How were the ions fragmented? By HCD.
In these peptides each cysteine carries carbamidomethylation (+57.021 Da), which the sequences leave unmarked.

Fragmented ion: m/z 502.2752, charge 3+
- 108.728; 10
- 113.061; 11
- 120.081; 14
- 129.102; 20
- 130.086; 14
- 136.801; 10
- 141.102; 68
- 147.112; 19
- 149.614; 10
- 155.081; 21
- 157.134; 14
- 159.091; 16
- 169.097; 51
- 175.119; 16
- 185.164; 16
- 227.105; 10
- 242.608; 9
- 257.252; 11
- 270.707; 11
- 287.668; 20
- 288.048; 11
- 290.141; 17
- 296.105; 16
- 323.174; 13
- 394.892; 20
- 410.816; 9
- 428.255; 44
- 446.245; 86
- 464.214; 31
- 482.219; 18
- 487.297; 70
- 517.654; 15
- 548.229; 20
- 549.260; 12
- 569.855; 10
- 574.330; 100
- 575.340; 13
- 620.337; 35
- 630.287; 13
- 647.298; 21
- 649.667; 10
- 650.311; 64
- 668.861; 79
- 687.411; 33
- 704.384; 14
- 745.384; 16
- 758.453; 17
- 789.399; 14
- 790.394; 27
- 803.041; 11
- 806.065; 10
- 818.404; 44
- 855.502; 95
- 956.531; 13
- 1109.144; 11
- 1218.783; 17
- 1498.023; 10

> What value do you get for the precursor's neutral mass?
Neutral mass: 1503.804 Da; formula: (m/z − 1.00728) × 3.

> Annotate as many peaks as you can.
141.102: a2, 155.081: PG internal, 169.097: b2, 175.119: y1, 287.668: y5^2+, 323.174: b4, 428.255: y8^2+, 446.245: y13^3+, 487.297: y4, 549.260: b6, 574.330: y5, 620.337: y12^2+, 650.311: b7, 668.861: y13^2+, 687.411: y6, 704.384: y14^2+, 758.453: y7, 818.404: b9, 855.502: y8

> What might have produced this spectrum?
PAPGPETPAISPSKR (confidence 0.99)